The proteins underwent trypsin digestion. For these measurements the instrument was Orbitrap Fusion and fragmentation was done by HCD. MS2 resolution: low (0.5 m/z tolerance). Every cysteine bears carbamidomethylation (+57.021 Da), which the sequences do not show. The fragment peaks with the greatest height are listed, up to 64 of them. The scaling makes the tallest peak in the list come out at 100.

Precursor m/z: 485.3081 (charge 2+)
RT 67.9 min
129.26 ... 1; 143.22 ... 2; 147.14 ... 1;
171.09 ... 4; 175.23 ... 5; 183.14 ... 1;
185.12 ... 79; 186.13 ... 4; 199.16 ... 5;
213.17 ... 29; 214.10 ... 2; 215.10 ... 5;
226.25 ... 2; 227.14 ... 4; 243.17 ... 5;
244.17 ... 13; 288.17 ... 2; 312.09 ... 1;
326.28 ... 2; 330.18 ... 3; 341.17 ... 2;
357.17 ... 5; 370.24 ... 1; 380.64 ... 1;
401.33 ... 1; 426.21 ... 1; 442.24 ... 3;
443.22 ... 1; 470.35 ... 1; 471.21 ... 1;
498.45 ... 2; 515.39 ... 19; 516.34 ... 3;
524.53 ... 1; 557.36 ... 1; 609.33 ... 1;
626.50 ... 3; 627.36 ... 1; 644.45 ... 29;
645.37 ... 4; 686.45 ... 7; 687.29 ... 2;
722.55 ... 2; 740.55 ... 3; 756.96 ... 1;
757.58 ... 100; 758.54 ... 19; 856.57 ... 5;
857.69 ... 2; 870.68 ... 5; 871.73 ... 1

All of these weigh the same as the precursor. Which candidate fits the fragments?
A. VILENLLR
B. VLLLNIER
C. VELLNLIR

Answer: A, VILENLLR.

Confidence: 99%
Matched peaks: [(175.23, "y1"), (288.17, "y2"), (515.39, "y4"), (644.45, "y5"), (757.58, "y6"), (870.68, "y7"), (213.17, "b2"), (498.45, "y4-NH3"), (626.50, "y5-H2O"), (740.55, "y6-NH3"), (185.12, "a2"), (516.34, "y4 M+1"), (627.36, "y5-H2O M+1"), (645.37, "y5 M+1"), (758.54, "y6 M+1"), (871.73, "y7 M+1")]